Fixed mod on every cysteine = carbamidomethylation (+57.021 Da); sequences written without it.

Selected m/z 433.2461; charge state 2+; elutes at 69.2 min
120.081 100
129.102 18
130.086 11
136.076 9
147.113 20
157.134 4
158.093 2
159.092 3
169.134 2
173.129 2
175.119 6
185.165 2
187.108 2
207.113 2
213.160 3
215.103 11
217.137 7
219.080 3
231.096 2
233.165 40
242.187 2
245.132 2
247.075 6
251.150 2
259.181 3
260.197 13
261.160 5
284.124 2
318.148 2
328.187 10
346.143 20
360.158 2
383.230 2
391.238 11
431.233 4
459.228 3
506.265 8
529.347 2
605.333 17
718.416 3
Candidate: FIVDMIK, probability 0.99
PTMs: none
Precursor mass error: -0.3 ppm
Backbone bonds with an ion: 6 of 6
Precursor neutral mass: 864.478 Da
Peak identities: 120.081 F immonium, 129.102 y1-H2O, 130.086 y1-NH3, 147.113 y1, 185.165 IV-CO internal, 187.108 VD-CO internal, 213.160 IV internal, 215.103 VD internal, 217.137 MI-CO internal, 219.080 DM-CO internal, 233.165 a2, 242.187 y2-H2O, 245.132 MI internal, 247.075 DM internal, 260.197 y2, 261.160 b2, 328.187 IVD internal, 346.143 VDM internal, 360.158 DMI internal, 391.238 y3, 459.228 IVDM internal, 506.265 y4, 605.333 y5, 718.416 y6

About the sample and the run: enzyme=trypsin. Mass spectrometer: Q Exactive. Fragmentation method: HCD.